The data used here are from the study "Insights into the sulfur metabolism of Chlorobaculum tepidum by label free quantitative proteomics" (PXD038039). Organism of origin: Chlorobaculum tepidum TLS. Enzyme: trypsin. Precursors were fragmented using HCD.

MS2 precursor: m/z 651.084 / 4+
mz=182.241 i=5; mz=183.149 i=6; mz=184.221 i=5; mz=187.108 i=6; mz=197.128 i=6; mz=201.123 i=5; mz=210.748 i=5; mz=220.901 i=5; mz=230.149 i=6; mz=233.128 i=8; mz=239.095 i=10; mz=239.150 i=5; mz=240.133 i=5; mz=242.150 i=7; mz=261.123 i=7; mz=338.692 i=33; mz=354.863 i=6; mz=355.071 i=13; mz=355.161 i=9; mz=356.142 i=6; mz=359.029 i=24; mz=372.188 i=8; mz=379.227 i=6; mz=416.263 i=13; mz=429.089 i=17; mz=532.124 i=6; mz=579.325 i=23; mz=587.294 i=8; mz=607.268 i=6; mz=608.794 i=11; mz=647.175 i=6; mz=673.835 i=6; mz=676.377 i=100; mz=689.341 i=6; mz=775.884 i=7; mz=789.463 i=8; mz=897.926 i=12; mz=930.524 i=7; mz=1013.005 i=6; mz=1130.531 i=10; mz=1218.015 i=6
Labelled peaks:
  233.128 internal PY-28
  239.150 b2-18
  240.133 b2-17
  242.150 internal LQ
  261.123 internal PY
  338.692 y5^2
  355.161 b3-17
  372.188 b3
  416.263 y3
  579.325 y4
  673.835 b12^2
  676.377 y5
  775.884 b14^2
  789.463 y6
  897.926 b16-18^2
Leading candidate: QKDPDVIEGHNIFGFDLPYLQR
Match confidence: 0.90
Molecular formula: C119H177N31O35; Explained intensity: 56%; Source protein: DNA-directed DNA polymerase (CT2284, Q8KA84); Taxon: Chlorobaculum tepidum